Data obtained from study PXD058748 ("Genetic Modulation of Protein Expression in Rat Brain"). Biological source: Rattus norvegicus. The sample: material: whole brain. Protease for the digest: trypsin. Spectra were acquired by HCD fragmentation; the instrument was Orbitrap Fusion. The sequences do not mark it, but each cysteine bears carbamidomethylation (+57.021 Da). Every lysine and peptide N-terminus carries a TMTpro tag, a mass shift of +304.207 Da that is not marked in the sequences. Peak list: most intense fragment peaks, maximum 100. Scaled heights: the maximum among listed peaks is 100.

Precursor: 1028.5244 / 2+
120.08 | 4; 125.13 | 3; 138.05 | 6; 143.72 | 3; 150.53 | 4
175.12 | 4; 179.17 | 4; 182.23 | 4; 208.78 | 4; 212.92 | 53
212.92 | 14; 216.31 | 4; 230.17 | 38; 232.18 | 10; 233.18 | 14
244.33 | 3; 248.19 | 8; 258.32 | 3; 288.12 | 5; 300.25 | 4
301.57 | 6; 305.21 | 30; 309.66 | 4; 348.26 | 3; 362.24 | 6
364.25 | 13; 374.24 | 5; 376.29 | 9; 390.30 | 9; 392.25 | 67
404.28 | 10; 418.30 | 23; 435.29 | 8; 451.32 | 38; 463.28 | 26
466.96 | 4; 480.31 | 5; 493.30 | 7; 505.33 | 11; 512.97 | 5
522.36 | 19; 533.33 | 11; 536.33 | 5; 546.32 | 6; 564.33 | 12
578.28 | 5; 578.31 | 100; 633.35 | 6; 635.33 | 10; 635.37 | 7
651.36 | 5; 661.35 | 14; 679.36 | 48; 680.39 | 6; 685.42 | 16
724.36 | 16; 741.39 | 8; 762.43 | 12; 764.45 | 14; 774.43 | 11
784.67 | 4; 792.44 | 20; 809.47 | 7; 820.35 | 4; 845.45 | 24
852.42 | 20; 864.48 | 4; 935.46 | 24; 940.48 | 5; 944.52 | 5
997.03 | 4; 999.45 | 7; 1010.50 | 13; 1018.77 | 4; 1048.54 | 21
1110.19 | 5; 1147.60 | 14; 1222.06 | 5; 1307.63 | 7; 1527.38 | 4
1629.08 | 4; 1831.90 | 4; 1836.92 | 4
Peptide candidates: {"STACQM[+15.9949]LVCYAK": "99%"}
Modified residues: oxidation on M6
Elemental formula: C75[13C]14H148N18[15N]4O26S3
Error: -5.1 ppm
Intensity explained: 35%
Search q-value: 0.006
Measured neutral mass: 2055.034 Da
Stretches of unproven order: none
Peak labels:
305.21 → whole tag
364.25 → a1
392.25 → b1
451.32 → y1
493.30 → b2
505.33 → y2-NH3
522.36 → y2
536.33 → a3
546.32 → b3-H2O
564.33 → b3
685.42 → y3
724.36 → b4
845.45 → y4
852.42 → b5
935.46 → b6-CH4SO
944.52 → y5
999.45 → b6
1048.54 → b7-CH4SO
1147.60 → b8-CH4SO
1307.63 → b9-CH4SO